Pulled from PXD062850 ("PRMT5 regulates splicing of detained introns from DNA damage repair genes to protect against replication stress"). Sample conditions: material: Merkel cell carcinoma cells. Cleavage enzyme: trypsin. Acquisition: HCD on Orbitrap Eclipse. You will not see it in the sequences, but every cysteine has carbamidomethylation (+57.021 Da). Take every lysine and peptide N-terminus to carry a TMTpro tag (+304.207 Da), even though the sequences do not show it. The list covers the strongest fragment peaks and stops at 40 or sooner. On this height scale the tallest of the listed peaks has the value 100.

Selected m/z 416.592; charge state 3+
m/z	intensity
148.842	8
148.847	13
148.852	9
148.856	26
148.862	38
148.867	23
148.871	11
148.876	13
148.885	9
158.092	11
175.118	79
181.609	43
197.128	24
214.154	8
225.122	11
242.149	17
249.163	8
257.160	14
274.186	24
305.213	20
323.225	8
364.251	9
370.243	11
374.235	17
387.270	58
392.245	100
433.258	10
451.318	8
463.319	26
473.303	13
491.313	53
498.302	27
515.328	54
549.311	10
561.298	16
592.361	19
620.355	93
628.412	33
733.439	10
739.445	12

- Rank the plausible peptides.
  SVELQLVR - 0.99

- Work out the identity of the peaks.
  158.092,y1-NH3
175.118,y1
214.154,internal-LQ-CO
242.149,internal-LQ
257.160,y2-NH3
274.186,y2
305.213,intact tag
364.251,a1
370.243,y3-NH3
387.270,y3
392.245,b1
463.319,a2
473.303,b2-H2O
491.313,b2
498.302,y4-NH3
515.328,y4
592.361,a3
620.355,b3
628.412,y5
733.439,b4
739.445,y6-H2O

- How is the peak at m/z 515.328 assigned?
  The signal at m/z 515.328 corresponds to y4, namely the last 4 residues (QLVR), charge 1+.

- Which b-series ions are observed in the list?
  b1, b2, b3 and b4.